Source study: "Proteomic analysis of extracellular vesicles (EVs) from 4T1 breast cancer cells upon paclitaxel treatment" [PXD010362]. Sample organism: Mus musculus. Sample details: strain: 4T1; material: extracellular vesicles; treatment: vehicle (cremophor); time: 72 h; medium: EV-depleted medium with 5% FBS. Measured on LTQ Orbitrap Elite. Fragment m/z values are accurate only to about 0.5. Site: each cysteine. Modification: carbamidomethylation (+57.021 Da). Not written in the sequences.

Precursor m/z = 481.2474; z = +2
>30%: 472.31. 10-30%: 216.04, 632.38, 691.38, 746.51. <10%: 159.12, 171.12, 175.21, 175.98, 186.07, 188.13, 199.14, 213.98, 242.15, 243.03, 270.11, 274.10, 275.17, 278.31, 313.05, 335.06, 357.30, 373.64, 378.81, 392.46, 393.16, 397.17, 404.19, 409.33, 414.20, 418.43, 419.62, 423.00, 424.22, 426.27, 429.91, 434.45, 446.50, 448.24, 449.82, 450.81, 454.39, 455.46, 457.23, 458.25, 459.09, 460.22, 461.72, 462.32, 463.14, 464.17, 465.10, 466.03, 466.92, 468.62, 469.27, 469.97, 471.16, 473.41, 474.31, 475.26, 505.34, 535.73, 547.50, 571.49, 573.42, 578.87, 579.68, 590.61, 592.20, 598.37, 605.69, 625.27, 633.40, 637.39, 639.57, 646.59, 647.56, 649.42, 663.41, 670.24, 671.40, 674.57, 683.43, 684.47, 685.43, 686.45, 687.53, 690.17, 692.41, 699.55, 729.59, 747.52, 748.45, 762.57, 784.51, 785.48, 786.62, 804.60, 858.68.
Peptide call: no peptide assigned
Neutral mass: 960.480 Da